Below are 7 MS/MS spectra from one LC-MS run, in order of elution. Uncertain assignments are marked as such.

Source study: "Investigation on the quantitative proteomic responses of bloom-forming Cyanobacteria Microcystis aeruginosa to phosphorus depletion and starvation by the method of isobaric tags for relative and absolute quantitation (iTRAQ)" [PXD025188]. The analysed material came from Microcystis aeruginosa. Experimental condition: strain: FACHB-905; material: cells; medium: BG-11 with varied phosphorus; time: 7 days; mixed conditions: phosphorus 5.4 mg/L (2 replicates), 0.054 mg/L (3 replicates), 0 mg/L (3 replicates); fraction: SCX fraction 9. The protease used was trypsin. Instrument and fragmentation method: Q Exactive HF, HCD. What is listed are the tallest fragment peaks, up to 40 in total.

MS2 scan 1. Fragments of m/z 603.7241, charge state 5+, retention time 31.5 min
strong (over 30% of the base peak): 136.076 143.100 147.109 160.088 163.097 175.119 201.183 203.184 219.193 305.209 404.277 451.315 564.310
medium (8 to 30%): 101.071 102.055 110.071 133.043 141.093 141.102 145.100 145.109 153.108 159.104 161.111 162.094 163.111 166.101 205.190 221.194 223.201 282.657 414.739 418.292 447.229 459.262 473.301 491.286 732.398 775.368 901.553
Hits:
- (+304.21)-VC(+57.02)PAPC(+57.02)EGSC(+57.02)VLGIHNPPVTIK(+304.21) via the M+1 peak - 55%
Ion assignments:
y1 451.315
b1 404.277
b2 564.310
H immonium 110.071
C(cam) immonium 133.043
E immonium 102.055
b4 732.398

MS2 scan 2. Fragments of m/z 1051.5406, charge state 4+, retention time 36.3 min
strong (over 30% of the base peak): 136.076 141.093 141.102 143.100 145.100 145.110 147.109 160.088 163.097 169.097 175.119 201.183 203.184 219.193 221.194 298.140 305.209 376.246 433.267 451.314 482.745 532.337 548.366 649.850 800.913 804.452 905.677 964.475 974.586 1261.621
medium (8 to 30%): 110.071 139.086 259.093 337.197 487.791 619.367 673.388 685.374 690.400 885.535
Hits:
- (+304.21)-QVSANC(+57.02)PAEPMDSEDM(+15.99)LFILYTSGSTGK(+304.21)PK(+304.21) via the M+1 peak - 45%
- (+304.21)-QVSANC(+57.02)PAEPM(+15.99)DSEDMLFILYTSGSTGK(+304.21)PK(+304.21) via the M+1 peak - 45%
These differ only in where the modification sits.
Ion assignments for the first candidate:
y1 451.314
y2 548.366
b1 433.267
b6 964.475
cleaved tag 305.209
b2 532.337
b5 804.452
b9 1261.621
PAE internal 298.140
Y immonium 136.076
b4 690.400
b3 619.367

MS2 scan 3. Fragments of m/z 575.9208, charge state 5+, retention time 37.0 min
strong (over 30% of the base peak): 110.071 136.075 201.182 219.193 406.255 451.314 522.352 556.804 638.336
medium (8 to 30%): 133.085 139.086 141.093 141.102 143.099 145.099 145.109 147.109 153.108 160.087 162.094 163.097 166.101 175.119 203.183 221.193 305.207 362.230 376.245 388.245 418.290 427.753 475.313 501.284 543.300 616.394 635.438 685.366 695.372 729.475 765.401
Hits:
- (+304.21)-TPIIMHDYLTGGFTANTTLAK(+304.21) via the M+2 peak - 85%
Elemental formula: C116[13C]14H209N31[15N]2O37S
Order taken from the database: P2-I3, M5-D7, L9-T18
Ion assignments:
y1 451.314
b7^2 556.804
y2 522.352
H immonium 110.071
b8^2 638.336
Y immonium 136.075
b1 406.255
a2 475.313
y3 635.438
b3 616.394
b4 729.475

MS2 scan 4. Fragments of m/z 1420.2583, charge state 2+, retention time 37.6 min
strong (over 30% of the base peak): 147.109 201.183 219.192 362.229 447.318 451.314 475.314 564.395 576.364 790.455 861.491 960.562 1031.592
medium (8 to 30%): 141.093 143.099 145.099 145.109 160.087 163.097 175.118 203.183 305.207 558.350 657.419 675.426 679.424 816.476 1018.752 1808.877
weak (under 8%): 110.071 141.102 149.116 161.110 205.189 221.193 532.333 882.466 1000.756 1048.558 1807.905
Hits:
- (+304.21)-GITVN(+0.98)AVAPGFIETDMTHDLK(+304.21) via the M+1 peak - 90%
Elemental formula: C112[13C]14H204N30[15N]2O39S
Order taken from the database: P9-D15, M16-T17
Ion assignments:
b5 790.455
b1 362.229
b6 861.491
b2 475.314
b7 960.562
a2 447.318
y1 451.314
b8 1031.592
b3 576.364
y2 564.395
b3-H2O 558.350
cleaved tag 305.207
b4 675.426
y4 816.476
y3 679.424
b4-H2O 657.419
y6 1048.558
y13 1807.905
H immonium 110.071

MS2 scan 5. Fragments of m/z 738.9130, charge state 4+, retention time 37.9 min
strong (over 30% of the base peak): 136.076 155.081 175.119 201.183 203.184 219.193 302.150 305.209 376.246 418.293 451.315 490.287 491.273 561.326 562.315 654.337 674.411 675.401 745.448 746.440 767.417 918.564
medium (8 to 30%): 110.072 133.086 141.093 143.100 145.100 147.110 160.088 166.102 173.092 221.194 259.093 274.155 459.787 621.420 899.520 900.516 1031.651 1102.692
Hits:
- (+304.21)-AN(+0.98)AIAPGFIN(+0.98)TEMTLAIPDK(+304.21)VR - 45%
- (+304.21)-AN(+0.98)AIAPGFINTEMTLAIPDK(+304.21)VR via the M+1 peak - 30%
- (+304.21)-ANAIAPGFIN(+0.98)TEMTLAIPDK(+304.21)VR via the M+1 peak - 10%
The 1 Da shift has two readings: isotope or deamidation.
Ion assignments for the first candidate:
y5 918.564
PGF internal 302.150
b2 491.273
b5 746.440
b3 562.315
b1 376.246
b4 675.401
y1 175.119
y7 1102.692
y6 1031.651
y5^2 459.787
b7 900.516

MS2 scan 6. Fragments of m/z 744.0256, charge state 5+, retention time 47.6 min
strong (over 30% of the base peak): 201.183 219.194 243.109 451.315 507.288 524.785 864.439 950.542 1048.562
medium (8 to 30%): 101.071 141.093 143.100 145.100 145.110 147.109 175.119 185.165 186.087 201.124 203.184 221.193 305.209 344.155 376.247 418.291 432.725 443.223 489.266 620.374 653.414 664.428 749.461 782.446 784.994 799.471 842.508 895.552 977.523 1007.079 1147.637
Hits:
- (+304.21)-AMLEDIAVLTGGQVISEDAGLK(+304.21)LETTK(+304.21) via the M+1 peak - 98%
Elemental formula: C142[13C]21H280N39[15N]3O52S
Order taken from the database: E4-D5, L9-V14, S16-E17, A19-L21
Ion assignments:
b5 864.439
b7 1048.562
b2 507.288
y1 451.315
y12^2 950.542
GGQ internal 243.109
b1 376.247
b6 977.523
y3 653.414
b3 620.374
y9^2 784.994
cleaved tag 305.209
b8 1147.637
TGGQ internal 344.155
y5 895.552
y6^2 664.428
IS internal 201.124
Q immonium 101.071
y13^2 1007.079
y10^2 842.508
y4 782.446
GQ internal 186.087

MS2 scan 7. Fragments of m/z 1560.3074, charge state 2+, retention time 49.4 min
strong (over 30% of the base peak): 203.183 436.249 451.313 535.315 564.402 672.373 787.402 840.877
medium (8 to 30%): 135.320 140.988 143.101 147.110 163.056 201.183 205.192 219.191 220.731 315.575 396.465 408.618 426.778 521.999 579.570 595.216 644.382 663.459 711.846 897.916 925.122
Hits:
- (+304.21)-MVHN(+0.98)GIEYGDMQLIAEAYDVLK(+304.21) via the M+1 peak - 85%
Elemental formula: C125[13C]14H220N32[15N]2O42S2
Order taken from the database: G5-Q12, L13-D19, V20-L21
Ion assignments:
b1 436.249
y1 451.313
b4 787.402
b2 535.315
b12^2 840.877
b3 672.373
y3 663.459
a3 644.382